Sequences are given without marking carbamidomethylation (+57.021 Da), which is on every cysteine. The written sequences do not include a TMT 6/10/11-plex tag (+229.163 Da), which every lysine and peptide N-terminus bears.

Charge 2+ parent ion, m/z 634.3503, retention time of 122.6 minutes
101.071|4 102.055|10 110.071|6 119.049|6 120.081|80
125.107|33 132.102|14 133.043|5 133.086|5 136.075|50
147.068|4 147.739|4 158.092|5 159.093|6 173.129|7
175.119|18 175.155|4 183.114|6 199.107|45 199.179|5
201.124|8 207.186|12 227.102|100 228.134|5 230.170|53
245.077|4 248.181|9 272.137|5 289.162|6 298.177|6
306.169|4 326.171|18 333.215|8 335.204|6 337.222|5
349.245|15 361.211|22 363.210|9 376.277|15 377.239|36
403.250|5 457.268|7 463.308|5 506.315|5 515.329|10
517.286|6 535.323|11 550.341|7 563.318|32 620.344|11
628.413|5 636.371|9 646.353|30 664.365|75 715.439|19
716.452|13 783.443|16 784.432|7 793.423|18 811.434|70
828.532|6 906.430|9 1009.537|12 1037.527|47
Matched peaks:
132.102 → y1+ +L
457.268 → y4+ +PEV
377.239 → b1+ +F
563.318 → b2+ +W
664.365 → b3+ +T
811.434 → b4+ +F
1037.527 → b6+ +PE
646.353 → b3-H2O+
793.423 → b4-H2O+
349.245 → a1+
535.323 → a2+
636.371 → a3+
783.443 → a4+
1009.537 → a6+
199.107 → int(PE-CO)
227.102 → int(PE)
326.171 → int(PEV)
102.055 → immonium E
120.081 → immonium F
159.093 → immonium W
230.170 → cleaved tag
Best match: FWTFPEVL 98%
Theoretical neutral mass: 1266.6852 Da
Error: +0.7 ppm
Matched intensity: 64%
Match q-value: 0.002
Observed mass: 1266.686 Da
Cleavage: one end was not made by the enzyme
Stretches of unproven order: P5-E6

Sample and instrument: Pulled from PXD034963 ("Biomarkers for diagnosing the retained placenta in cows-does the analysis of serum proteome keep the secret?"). The biological source of the sample is Bos taurus. Conditions of this sample: material: serum; time: 12-24 h after calving; mixed groups: retained placenta and physiologic puerperium samples plus pooled internal standard. Proteolysis: trypsin. What were the spectra measured on? Q Exactive.